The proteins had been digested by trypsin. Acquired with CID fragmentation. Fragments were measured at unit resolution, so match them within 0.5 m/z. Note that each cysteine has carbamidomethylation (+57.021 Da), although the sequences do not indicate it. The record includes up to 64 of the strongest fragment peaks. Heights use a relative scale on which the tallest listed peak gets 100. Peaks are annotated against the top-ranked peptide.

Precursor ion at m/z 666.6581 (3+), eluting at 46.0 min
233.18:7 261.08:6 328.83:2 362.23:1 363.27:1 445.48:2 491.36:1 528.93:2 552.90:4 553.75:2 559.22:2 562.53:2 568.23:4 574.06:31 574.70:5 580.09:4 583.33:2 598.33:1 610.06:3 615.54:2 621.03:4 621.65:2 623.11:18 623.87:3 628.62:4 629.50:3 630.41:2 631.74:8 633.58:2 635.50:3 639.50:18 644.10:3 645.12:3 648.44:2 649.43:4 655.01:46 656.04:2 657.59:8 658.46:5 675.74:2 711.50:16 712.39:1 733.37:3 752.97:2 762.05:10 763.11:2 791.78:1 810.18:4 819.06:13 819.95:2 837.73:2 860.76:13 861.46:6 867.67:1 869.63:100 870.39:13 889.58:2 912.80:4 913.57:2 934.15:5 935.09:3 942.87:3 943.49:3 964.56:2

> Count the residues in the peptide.
Number of residues: 18.

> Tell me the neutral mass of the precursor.
1996.952 Da, the result of (m/z minus 1.00728) times 3.

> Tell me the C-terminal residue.
Arginine, written R.

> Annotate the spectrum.
869.63: y16++
623.11: y17-H2O+++
711.50: y13++
860.76: y16-H2O++ or y16-NH3++
819.06: y15++
762.05: y14++
233.18: a2
261.08: b2
733.37: y6
942.87: y17++
648.44: b6

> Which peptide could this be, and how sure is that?
IFTNTANAM(ox)EGVTDDVKR
Confidence in the match: 99%

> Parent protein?
Catalase (katA, Q9L4S1), residues 445 to 462; the same sequence is also encoded elsewhere (other genes: 3).

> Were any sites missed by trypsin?
Yes: after K17 (1 in all).

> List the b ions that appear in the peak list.
b2 and b6.